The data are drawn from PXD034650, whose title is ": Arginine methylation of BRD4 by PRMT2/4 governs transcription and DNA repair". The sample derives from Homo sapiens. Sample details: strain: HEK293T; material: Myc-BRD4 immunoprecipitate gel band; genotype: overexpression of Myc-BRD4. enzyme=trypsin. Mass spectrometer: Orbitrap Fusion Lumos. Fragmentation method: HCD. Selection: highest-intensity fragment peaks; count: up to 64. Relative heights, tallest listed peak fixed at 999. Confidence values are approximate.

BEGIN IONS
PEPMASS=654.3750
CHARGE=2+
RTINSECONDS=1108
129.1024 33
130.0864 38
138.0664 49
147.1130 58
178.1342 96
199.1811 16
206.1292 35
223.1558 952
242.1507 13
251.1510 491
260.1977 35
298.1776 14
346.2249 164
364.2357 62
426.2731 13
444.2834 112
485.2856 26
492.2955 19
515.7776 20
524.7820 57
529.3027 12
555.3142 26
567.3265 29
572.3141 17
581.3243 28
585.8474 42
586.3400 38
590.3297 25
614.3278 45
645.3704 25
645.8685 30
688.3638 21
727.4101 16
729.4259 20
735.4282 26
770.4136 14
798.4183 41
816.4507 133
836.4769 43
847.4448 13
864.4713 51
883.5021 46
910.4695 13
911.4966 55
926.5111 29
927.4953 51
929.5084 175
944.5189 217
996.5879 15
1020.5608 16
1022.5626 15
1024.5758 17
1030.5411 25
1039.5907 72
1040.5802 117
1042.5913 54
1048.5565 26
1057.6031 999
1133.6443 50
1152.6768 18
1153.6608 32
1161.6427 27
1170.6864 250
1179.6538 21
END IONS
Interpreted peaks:
| m/z | ion |
|---|---|
| 147.1130 | y1 |
| 260.1977 | y2 |
| 444.2834 | y4 |
| 729.4259 | y6 |
| 944.5189 | y8 |
| 1057.6031 | y9 |
| 529.3027 | y9++ |
| 1170.6864 | y10 |
| 585.8474 | y10++ |
| 251.1510 | b2 |
| 364.2357 | b3 |
| 492.2955 | b4 |
| 735.4282 | b6 |
| 864.4713 | b7 |
| 1048.5565 | b9 |
| 524.7820 | b9++ |
| 1161.6427 | b10 |
| 581.3243 | b10++ |
| 129.1024 | y1-H2O |
| 130.0864 | y1-NH3 |
| 426.2731 | y4-H2O |
| 555.3142 | y5-H2O |
| 926.5111 | y8-H2O |
| 927.4953 | y8-NH3 |
| 1039.5907 | y9-H2O |
| 1040.5802 | y9-NH3 |
| 1152.6768 | y10-H2O |
| 1153.6608 | y10-NH3 |
| 346.2249 | b3-H2O |
| 847.4448 | b7-NH3 |
| 1030.5411 | b9-H2O |
| 515.7776 | b9-H2O++ |
| 572.3141 | b10-H2O++ |
| 223.1558 | a2 |
| 836.4769 | a7 |
| 1020.5608 | a9 |
| 1133.6443 | a10 |
| 645.3704 | precursor-H2O++ |
| 645.8685 | precursor-NH3++ |
| 242.1507 | int. IQ |
| 298.1776 | int. PSL |
| 485.2856 | int. IQSR |
Peptide call: HIIQSREPSLK (prob. 0.99)
Precursor error: -0.2 ppm; Backbone bonds with an ion: 9 of 10; Residues whose order the peaks leave open: P8-S9